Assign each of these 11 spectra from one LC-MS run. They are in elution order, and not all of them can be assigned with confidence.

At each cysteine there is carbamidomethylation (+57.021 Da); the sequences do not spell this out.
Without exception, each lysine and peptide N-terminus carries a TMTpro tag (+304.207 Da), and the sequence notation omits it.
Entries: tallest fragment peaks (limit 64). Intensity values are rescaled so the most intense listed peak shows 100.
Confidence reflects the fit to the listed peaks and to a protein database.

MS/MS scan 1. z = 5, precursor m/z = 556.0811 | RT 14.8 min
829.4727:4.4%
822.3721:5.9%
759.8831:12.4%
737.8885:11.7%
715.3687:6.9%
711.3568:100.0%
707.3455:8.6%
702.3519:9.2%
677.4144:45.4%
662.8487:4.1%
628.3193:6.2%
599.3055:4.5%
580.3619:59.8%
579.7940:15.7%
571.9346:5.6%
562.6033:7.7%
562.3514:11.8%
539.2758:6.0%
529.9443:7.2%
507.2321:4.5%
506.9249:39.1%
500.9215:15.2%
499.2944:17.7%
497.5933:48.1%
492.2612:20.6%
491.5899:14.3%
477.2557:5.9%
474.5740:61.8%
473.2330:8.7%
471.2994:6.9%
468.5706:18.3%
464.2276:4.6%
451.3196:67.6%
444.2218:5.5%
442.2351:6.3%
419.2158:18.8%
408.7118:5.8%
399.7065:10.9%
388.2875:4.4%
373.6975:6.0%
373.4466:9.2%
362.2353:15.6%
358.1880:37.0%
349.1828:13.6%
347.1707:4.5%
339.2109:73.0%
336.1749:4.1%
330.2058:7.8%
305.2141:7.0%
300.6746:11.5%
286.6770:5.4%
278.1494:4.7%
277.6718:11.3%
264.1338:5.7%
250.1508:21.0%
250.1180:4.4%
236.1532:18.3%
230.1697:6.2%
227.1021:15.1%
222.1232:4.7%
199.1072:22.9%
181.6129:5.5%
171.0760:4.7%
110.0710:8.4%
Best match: GHTDTEGRPPS(ph)PPPTSTPEK, 0.99
Assigned peaks: 451.32 y1, 580.36 y2, 677.41 y3, 339.21 y3++, 362.24 b1, 499.29 b2, 250.15 b2++, 300.67 b3++, 715.37 b4, 358.19 b4++, 408.71 b5++, 473.23 b6++, 579.79 b8++, 628.32 b9++, 419.22 b9+++, 507.23 b11+++, 571.93 b13+++, 562.35 y2-H2O, 330.21 y3-H2O++, 349.18 b4-H2O++, 399.71 b5-H2O++, 464.23 b6-H2O++, 711.36 b11-H3PO4++, 759.88 b12-H3PO4++, 471.30 a2, 199.11 int. PT, 227.10 int. PE, 444.22 int. TEGR, 110.07 Imm-H, 305.21 intact tag

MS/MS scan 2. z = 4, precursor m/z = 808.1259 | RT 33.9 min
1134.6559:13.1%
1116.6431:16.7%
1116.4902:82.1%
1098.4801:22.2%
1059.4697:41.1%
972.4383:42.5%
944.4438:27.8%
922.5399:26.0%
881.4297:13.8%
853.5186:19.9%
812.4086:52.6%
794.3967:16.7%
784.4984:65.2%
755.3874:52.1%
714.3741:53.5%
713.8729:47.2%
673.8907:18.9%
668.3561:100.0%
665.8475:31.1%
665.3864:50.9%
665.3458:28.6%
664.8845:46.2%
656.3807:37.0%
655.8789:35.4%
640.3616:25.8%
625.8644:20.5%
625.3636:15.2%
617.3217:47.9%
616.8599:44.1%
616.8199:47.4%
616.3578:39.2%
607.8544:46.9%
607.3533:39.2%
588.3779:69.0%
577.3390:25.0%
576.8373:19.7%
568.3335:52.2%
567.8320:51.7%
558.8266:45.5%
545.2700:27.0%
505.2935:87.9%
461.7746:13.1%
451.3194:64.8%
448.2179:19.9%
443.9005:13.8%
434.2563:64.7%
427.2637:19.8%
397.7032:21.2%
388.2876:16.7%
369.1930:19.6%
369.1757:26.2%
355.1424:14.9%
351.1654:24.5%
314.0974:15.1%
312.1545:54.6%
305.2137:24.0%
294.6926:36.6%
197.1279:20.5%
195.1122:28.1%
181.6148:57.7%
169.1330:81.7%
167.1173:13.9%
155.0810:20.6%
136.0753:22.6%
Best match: EAYSGCSGPVDSECPPPPSS(ph)PVHK, 0.99
Assigned peaks: 451.32 y1, 588.38 y2, 294.69 y2++, 784.50 y4, 616.82 y8++, 665.35 y9++, 443.90 y9+++, 713.87 y10++, 434.26 b1, 505.29 b2, 668.36 b3, 755.39 b4, 812.41 b5, 972.44 b6, 1059.47 b7, 1116.49 b8, 853.52 y5-H3PO4, 427.26 y5-H3PO4++, 1134.66 y8-H3PO4, 567.83 y8-H3PO4++, 616.36 y9-H3PO4++, 664.88 y10-H3PO4++, 794.40 b5-H2O, 1098.48 b8-H2O, 640.36 a3, 944.44 a6, 155.08 int. GP, 167.12 int. PP-CO, 169.13 int. PV-CO, 195.11 int. PP, 197.13 int. PV, 312.15 int. PVD, 355.14 int. CPP, 369.18 int. GPVD, 136.08 Imm-Y, 305.21 intact tag, 568.33 y8-H3PO4++ iso1, 616.86 y9-H3PO4++ iso1, 617.32 y8++ iso1, 665.39 y10-H3PO4++ iso1, 665.85 y9++ iso1, 714.37 y10++ iso1

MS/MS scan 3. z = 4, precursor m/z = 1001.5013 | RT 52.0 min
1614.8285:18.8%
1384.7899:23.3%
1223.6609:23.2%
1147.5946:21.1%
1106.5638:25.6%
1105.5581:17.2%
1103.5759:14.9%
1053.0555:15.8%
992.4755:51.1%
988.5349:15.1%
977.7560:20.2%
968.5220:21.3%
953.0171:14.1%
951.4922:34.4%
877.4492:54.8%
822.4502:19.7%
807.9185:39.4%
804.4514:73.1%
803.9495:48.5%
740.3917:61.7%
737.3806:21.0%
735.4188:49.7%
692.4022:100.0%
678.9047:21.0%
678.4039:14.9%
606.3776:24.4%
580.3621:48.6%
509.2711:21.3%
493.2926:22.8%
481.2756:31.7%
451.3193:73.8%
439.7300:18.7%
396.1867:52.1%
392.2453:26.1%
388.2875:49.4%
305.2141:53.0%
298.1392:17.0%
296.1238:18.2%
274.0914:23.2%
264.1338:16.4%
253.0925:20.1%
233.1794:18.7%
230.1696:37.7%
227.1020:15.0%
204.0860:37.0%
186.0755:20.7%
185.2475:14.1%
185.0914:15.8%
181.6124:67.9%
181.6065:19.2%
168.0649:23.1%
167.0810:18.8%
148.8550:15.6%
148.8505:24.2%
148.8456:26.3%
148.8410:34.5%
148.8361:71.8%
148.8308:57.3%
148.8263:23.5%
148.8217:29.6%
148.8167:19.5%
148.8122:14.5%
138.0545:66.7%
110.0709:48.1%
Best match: STLESEKPGS(ph)PEAAETSPPSNIIDHCEK, 0.95
Assigned peaks: 451.32 y1, 580.36 y2, 740.39 y3, 877.45 y4, 992.48 y5, 1105.56 y6, 392.25 b1, 493.29 b2, 606.38 b3, 735.42 b4, 822.45 b5, 951.49 b6, 692.40 b7++, 803.95 b10-H3PO4++, 298.14 int. PEA, 396.19 int. PPSN, 509.27 int. PPSNI, 110.07 Imm-H, 305.21 intact tag, 804.45 b10-H3PO4++ iso1

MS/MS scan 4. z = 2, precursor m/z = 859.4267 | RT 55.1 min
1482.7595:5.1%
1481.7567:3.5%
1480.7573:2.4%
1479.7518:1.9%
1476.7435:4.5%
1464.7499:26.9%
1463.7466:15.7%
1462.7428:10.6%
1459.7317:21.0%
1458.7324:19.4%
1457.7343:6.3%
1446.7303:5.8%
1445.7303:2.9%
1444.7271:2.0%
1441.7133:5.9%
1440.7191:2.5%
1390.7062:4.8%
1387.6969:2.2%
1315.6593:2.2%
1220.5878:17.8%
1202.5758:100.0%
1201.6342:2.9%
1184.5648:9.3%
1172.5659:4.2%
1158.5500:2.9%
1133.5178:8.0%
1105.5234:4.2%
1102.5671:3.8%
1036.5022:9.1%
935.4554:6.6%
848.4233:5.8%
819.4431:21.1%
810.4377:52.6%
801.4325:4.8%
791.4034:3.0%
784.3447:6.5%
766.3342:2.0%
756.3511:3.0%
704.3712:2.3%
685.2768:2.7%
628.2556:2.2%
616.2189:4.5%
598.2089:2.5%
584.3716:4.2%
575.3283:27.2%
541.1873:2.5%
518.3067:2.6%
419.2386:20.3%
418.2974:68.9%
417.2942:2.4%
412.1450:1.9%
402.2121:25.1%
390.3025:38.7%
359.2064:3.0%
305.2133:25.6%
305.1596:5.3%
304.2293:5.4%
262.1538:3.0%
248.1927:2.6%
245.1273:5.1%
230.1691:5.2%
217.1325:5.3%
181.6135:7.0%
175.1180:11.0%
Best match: LPS(ph)TSGSEGVPFR, 0.99
Assigned peaks: 175.12 y1, 419.24 y3, 518.31 y4, 575.33 y5, 704.37 y6, 791.40 y7, 848.42 y8, 935.46 y9, 1036.50 y10, 418.30 b1, 305.16 y2-NH3, 402.21 y3-NH3, 1105.52 y11-H3PO4, 1202.58 y12-H3PO4, 584.37 b3-H3PO4, 1102.57 b9-H3PO4, 1201.63 b10-H3PO4, 390.30 a1, 810.44 precursor-H3PO4++, 217.13 int. PF-CO, 245.13 int. PF, 305.21 intact tag

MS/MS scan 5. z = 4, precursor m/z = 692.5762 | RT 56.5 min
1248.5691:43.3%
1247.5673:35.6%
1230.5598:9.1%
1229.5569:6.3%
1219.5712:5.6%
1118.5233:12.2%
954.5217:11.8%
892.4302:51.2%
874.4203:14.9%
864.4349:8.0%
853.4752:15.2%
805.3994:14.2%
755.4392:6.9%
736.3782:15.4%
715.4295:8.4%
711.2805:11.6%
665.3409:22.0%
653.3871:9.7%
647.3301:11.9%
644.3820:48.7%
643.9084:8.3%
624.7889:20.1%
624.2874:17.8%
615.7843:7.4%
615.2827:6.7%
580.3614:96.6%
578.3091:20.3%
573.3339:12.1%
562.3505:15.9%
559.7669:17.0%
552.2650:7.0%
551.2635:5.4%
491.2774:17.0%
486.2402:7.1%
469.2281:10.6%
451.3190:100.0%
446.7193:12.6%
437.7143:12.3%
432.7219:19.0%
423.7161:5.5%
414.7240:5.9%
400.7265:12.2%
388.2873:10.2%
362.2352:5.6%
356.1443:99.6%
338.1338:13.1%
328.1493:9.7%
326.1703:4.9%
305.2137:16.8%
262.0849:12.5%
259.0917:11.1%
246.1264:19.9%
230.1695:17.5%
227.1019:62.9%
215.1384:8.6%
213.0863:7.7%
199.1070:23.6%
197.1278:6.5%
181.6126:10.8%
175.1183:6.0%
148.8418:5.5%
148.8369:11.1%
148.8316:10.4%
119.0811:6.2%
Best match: GESSAS(ph)SPEEPEEITCLEK, 0.50; or GESSASS(ph)PEEPEEITCLEK, 0.50
The fragments leave the site open.
Assigned peaks (top candidate): 451.32 y1, 580.36 y2, 853.48 y4, 954.52 y5, 362.24 b1, 491.28 b2, 578.31 b3, 665.34 b4, 736.38 b5, 562.35 y2-H2O, 647.33 b4-H2O, 805.40 b6-H3PO4, 892.43 b7-H3PO4, 1118.52 b9-H3PO4, 1247.57 b10-H3PO4, 338.13 int. PEE-H2O, 356.14 int. PEE, 469.23 int. PEEI, 711.28 int. PEEPEE, 305.21 intact tag, 1248.57 b10-H3PO4 iso1

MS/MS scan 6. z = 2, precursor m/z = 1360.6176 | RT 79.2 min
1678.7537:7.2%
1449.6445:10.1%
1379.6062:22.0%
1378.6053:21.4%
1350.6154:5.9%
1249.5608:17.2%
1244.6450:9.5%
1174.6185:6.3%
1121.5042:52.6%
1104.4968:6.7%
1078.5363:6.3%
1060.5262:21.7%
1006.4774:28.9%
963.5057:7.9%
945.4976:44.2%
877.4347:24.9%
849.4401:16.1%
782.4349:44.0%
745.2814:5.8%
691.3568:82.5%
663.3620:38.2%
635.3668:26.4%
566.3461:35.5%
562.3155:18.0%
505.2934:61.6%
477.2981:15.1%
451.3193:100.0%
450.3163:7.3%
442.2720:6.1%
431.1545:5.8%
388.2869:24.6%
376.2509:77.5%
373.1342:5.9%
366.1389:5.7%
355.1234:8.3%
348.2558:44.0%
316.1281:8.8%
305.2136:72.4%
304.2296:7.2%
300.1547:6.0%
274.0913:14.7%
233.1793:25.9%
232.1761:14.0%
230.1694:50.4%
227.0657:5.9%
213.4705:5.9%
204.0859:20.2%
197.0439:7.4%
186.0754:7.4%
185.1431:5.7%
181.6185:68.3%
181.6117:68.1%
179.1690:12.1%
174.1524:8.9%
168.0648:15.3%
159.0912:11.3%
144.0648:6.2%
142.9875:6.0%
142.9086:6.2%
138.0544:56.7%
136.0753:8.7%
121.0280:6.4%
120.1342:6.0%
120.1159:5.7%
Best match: AEGEWEDQEALDYFS(ph)DK, 0.99
Assigned peaks: 451.32 y1, 566.35 y2, 376.25 b1, 505.29 b2, 562.32 b3, 691.36 b4, 877.43 b5, 1006.48 b6, 1121.50 b7, 1249.56 b8, 1378.61 b9, 1449.64 b10, 635.37 y3-H3PO4, 782.43 y4-H3PO4, 945.50 y5-H3PO4, 1060.53 y6-H3PO4, 1244.65 y8-H3PO4, 348.26 a1, 477.30 a2, 663.36 a4, 849.44 a5, 1350.62 a9, 300.15 int. ALD, 316.13 int. EW, 355.12 int. EDQ-H2O, 373.13 int. EDQ, 431.15 int. WED, 136.08 Imm-Y, 159.09 Imm-W, 305.21 intact tag, 1379.61 b9 iso1

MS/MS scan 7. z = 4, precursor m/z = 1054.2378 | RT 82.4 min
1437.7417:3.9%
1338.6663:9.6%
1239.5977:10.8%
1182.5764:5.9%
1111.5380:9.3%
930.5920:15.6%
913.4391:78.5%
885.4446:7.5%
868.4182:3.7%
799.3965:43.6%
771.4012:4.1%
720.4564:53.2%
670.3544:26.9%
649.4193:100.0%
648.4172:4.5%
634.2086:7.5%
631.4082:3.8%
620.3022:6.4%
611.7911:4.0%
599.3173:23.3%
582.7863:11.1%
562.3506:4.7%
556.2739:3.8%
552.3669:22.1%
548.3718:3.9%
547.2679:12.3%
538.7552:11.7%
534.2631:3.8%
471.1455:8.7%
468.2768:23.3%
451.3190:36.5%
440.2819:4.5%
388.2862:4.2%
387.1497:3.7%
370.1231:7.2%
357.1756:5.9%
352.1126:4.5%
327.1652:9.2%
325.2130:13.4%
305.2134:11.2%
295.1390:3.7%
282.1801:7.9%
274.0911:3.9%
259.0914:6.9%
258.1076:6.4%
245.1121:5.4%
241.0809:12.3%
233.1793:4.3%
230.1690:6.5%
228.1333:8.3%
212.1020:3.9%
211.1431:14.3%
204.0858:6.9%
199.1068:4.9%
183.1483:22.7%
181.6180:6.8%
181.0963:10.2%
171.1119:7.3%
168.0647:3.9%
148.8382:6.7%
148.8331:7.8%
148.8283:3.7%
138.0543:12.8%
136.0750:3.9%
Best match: YMAENPTAGVVQEEEEDNLEYDS(ph)DGNPIAPTK, 0.75; or YMAENPTAGVVQEEEEDNLEY(ph)DSDGNPIAPTK, 0.15
The fragments leave the site open.
Assigned peaks (top candidate): 451.32 y1, 552.37 y2, 649.42 y3, 325.21 y3++, 720.46 y4, 930.59 y6, 468.28 b1, 599.32 b2, 670.35 b3, 799.40 b4, 913.44 b5, 1111.54 b7, 1182.58 b8, 1239.60 b9, 1338.67 b10, 1437.74 b11, 631.41 y3-H2O, 440.28 a1, 771.40 a4, 885.44 a5, 171.11 int. PT-CO, 181.10 int. PT-H2O, 183.15 int. PI-CO, 199.11 int. PT, 211.14 int. PI, 212.10 int. NP, 228.13 int. VQ, 241.08 int. EE-H2O, 258.11 int. QE, 259.09 int. EE, 282.18 int. PIA, 327.17 int. PTAG, 357.18 int. VQE, 387.15 int. QEE, 136.08 Imm-Y, 305.21 intact tag

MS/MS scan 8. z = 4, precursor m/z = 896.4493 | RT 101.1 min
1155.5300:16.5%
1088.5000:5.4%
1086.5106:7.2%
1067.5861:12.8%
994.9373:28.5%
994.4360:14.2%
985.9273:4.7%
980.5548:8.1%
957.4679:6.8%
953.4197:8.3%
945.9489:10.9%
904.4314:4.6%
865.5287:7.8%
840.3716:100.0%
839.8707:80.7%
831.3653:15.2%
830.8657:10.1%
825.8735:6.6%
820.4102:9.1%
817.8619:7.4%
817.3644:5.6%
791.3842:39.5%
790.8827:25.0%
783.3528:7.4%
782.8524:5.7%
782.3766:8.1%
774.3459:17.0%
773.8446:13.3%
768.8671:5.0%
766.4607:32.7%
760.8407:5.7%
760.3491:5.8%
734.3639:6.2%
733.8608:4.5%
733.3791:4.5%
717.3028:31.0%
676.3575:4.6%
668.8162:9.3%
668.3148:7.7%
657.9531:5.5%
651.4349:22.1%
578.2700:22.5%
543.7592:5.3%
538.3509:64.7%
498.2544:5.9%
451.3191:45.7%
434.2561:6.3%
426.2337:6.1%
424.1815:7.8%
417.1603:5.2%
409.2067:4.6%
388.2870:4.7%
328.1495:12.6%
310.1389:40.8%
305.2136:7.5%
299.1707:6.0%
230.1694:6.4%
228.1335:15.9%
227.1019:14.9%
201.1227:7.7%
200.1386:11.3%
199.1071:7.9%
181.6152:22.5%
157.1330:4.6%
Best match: ENQGSHES(ph)PTLNPETVAINLSDVDLSK, 0.98
Assigned peaks: 451.32 y1, 538.35 y2, 651.43 y3, 766.46 y4, 865.53 y5, 980.55 y6, 1067.59 y7, 434.26 b1, 676.36 b3, 733.38 b4, 820.41 b5, 957.47 b6, 1086.51 b7, 543.76 b7++, 782.85 b11++, 839.87 b12++, 1088.50 b17++, 1155.53 b8-H3PO4, 578.27 b8-H3PO4++, 717.30 b10-H2O++, 733.86 b11-H3PO4++, 773.84 b11-H2O++, 790.88 b12-H3PO4++, 830.87 b12-H2O++, 831.37 b12-NH3++, 994.44 b15-H2O++, 994.94 b15-NH3++, 199.11 int. PT, 200.14 int. LN-CO, 201.12 int. TV, 227.10 int. PE, 228.13 int. LN, 299.17 int. AIN, 310.14 int. PET-H2O, 328.15 int. PET, 417.16 int. SDVD, 426.23 int. PTLN, 498.25 int. PETVA, 305.21 intact tag, 734.36 b11-H3PO4++ iso1, 774.35 b11-H2O++ iso1, 783.35 b11++ iso1, 791.38 b12-H3PO4++ iso1, 840.37 b12++ iso1

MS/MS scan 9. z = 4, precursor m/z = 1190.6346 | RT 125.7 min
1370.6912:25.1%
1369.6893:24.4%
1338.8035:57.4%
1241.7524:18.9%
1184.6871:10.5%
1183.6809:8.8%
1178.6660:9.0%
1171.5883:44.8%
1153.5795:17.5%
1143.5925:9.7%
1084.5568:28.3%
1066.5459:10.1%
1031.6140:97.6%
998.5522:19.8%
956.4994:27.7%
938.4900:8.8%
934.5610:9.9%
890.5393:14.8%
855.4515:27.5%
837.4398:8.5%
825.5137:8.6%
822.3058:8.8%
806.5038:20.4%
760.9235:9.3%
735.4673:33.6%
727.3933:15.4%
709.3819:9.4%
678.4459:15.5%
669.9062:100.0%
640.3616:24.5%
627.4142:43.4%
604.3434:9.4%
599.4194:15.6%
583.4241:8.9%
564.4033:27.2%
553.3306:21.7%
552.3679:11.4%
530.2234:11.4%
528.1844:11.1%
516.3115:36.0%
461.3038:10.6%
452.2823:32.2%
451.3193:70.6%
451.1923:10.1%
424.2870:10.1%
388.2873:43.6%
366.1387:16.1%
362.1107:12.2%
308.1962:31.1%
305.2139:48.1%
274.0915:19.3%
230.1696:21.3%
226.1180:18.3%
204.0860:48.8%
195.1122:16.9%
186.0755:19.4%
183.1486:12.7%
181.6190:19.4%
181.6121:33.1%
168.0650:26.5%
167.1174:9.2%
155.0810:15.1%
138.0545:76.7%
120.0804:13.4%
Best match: FTSSQTQSPTPPKPPS(ph)PSFELGLSSFPPLPGAAGNLK, 0.60; or FTSSQTQSPTPPKPPSPS(ph)FELGLSSFPPLPGAAGNLK, 0.15; or FTSSQTQSPTPPKPPSPSFELGLS(ph)SFPPLPGAAGNLK, 0.10; or FTSSQTQSPTPPKPPSPSFELGLSS(ph)FPPLPGAAGNLK, 0.05
The fragments leave the site open.
Assigned peaks (top candidate): 451.32 y1, 564.40 y2, 678.45 y3, 735.47 y4, 806.50 y5, 934.56 y7, 1031.61 y8, 516.31 y8++, 1241.75 y10, 1338.80 y11, 669.91 y11++, 452.28 b1, 553.33 b2, 640.36 b3, 727.39 b4, 855.45 b5, 956.50 b6, 1084.56 b7, 1171.59 b8, 1369.69 b10, 998.55 b13++, 709.38 b4-H2O, 837.44 b5-H2O, 938.49 b6-H2O, 1066.55 b7-H2O, 1153.58 b8-H2O, 424.29 a1, 1143.59 a8, 155.08 int. PG, 167.12 int. PP-CO, 195.11 int. PP, 226.12 int. PGA, 308.20 int. PPL, 362.11 int. PPS(ph), 627.41 int. PPK, 825.51 int. PTPPK, 120.08 Imm-F, 305.21 intact tag, 1370.69 b10 iso1

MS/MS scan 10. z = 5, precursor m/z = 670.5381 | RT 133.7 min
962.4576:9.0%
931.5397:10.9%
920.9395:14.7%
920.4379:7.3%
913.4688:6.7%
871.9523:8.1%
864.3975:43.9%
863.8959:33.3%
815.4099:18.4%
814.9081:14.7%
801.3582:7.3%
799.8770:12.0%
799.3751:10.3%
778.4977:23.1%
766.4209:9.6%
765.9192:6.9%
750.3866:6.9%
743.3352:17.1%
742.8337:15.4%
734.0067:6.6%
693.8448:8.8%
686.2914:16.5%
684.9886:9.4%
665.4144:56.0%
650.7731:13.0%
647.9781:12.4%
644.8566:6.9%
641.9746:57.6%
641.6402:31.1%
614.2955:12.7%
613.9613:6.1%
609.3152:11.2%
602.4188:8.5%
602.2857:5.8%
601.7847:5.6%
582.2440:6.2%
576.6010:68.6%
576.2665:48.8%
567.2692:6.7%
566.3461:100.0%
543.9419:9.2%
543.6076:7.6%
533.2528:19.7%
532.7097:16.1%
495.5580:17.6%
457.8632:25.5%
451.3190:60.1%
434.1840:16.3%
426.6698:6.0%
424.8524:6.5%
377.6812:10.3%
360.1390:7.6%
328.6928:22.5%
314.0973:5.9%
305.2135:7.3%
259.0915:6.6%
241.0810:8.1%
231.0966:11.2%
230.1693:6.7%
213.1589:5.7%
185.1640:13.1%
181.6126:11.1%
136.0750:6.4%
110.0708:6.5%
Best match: RGS(ph)S(ph)PDVHALLEITEESDAVLVDK, 0.99
Assigned peaks: 451.32 y1, 566.35 y2, 665.41 y3, 778.50 y4, 426.67 b4++, 532.71 b6++, 582.24 b7++, 650.77 b8++, 434.18 b8+++, 686.29 b9++, 457.86 b9+++, 742.83 b10++, 495.56 b10+++, 799.38 b11++, 533.25 b11+++, 863.90 b12++, 576.27 b12+++, 920.44 b13++, 613.96 b13+++, 377.68 b4-H3PO4++, 601.78 b8-H3PO4++, 693.84 b10-H3PO4++, 750.39 b11-H3PO4++, 814.91 b12-H3PO4++, 962.46 b14-NH3++, 185.16 int. VL-CO, 213.16 int. VL, 231.10 int. TE, 241.08 int. EE-H2O, 259.09 int. EE, 360.14 int. TEE, 110.07 Imm-H, 305.21 intact tag, 576.60 b12+++ iso1, 602.29 b8-H3PO4++ iso1, 614.30 b13+++ iso1, 743.34 b10++ iso1, 799.88 b11++ iso1, 815.41 b12-H3PO4++ iso1, 864.40 b12++ iso1, 920.94 b13++ iso1

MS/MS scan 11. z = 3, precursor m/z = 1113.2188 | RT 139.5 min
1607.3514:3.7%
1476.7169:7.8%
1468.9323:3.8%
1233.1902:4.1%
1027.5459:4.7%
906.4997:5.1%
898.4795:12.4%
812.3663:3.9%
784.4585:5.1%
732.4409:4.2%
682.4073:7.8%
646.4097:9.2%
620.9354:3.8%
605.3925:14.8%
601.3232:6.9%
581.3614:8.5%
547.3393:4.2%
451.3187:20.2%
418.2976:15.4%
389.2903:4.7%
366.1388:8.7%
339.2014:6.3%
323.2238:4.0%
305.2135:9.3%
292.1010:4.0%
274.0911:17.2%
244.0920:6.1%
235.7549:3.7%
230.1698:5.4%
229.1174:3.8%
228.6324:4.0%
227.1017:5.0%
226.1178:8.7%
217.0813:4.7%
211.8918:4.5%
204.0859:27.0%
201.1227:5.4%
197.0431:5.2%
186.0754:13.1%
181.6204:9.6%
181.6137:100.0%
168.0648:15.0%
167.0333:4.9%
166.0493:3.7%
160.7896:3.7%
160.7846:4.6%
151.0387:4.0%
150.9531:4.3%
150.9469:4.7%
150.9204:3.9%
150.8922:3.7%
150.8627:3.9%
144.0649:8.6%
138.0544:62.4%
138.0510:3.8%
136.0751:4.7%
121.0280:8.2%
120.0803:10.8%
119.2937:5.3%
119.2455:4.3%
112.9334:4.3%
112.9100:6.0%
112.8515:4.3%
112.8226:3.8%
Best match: LYTTDQSTFDILQDLEFSSGS(ph)PGK, 0.60; or LYTTDQSTFDILQDLEFSS(ph)GSPGK, 0.15; or LYTTDQSTFDILQDLEFS(ph)SGSPGK, 0.10
The fragments leave the site open.
Assigned peaks (top candidate): 451.32 y1, 605.39 y3, 418.30 b1, 581.36 b2, 682.41 b3, 898.48 b5, 1476.72 b10, 120.08 Imm-F, 136.08 Imm-Y, 305.21 intact tag

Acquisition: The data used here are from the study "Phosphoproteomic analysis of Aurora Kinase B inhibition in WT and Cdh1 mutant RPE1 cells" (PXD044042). Sampled organism(s): Homo sapiens. The study asks how inhibition of Aurora kinase B with barasertib changes protein phosphorylation in wild-type and Cdh1 mutant RPE1 cells. Conditions were multiplexed with TMT16 labelling, and phosphopeptides were enriched and analysed; both runs hold the pooled labelled mix. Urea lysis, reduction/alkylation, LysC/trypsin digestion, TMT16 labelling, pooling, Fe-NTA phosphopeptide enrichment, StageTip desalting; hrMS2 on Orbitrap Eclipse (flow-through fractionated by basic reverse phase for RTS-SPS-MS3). The digest was prepared with trypsin. Instrument: Orbitrap Eclipse; fragmentation: HCD.